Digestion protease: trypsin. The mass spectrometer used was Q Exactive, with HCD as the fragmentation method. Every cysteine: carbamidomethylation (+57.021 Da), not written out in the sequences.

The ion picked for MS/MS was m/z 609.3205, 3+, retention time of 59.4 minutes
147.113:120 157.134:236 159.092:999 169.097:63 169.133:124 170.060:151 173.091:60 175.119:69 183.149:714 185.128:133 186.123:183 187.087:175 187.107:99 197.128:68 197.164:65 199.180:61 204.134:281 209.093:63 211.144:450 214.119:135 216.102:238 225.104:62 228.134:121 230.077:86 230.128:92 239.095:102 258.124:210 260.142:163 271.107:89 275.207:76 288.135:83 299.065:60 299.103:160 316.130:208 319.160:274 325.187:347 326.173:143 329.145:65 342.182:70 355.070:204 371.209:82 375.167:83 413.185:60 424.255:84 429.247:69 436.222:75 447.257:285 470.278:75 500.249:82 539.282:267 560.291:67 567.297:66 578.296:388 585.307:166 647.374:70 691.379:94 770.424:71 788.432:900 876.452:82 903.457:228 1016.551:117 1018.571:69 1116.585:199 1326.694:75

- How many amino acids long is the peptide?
  Its length is 16 residues.

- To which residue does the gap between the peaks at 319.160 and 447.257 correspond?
  The gap comes to 128.097. The residue that fits is lysine (K), residue mass 128.095.

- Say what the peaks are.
  159.092 imm. W, 788.432 y7, 183.149 int PI-CO, 211.144 int PI, 578.296 y5, 325.187 int PIN, 447.257 y4, 204.134 y2, 319.160 y3, 539.282 int PINVD, 157.134 a2, 903.457 y8, 258.124 int AW, 316.130 int WE, 186.123 y2-H2O, 585.307 int PIMKD, 260.142 int MK, 326.173 int DPI, 214.119 int NV, 185.128 b2, 228.134 int IN, 147.113 y1, 187.107 y2-NH3, 691.379 y6, 230.128 int AW-CO, 424.255 int PINV, 288.135 int WE-CO, 375.167 int MKD, 371.209 b3, 500.249 b4, 470.278 int PIMK, 770.424 y7-H2O, 342.182 int PIM, 429.247 y4-H2O, 560.291 y5-H2O, 329.145 int NVD, 413.185 int WEP

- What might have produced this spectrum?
  IAWEPINVDPIMKDGK
Conf.: 0.99